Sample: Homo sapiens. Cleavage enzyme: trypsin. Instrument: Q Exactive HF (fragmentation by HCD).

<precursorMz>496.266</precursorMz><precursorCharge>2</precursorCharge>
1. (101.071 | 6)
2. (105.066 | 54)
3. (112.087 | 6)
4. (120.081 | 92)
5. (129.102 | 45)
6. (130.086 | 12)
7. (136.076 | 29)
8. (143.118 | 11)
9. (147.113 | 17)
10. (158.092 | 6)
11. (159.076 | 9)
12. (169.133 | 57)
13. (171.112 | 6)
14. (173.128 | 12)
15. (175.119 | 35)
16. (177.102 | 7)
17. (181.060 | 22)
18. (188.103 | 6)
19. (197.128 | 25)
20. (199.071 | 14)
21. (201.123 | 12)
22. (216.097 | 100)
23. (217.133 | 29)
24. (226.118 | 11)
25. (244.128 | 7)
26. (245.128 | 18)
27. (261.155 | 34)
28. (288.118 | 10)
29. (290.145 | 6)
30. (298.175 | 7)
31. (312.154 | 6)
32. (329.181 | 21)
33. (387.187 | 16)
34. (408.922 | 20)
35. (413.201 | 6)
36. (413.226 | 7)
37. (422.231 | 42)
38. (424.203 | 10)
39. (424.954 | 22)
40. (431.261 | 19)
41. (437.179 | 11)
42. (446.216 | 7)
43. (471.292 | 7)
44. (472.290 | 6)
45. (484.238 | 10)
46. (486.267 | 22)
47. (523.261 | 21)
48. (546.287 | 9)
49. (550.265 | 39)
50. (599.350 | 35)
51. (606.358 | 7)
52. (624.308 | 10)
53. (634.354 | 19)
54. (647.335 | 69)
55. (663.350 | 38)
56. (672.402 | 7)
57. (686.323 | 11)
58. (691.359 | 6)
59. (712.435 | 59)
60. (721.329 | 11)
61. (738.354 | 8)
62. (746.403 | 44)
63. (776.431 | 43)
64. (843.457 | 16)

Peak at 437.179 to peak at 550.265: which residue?
The residue mass of leucine or isoleucine (L/I) is 113.084, which matches the gap of 113.086.

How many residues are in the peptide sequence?
It has 8 residues.

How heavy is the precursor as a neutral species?
Using (m/z − 1.00728) × 2, the mass is 990.517 Da.

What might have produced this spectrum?
- SQLLIM(ox)DR	very strong

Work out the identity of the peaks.
216.097: b2
712.435: y6-CH4SO
776.431: y6
550.265: y4
663.350: y5
599.350: y5-CH4SO
175.119: y1
486.267: y4-CH4SO
329.181: b3
199.071: b2-NH3
437.179: y3
158.092: y1-NH3
188.103: a2
112.087: immonium R-NH3
290.145: y2
101.071: immonium Q
312.154: b3-NH3
Likely also present: FPVTDAVNK [z=2] - y1 147.113, b2 245.128, y2 261.155, y4 431.261, y5 546.287, y6 647.335, y7 746.403, y8 843.457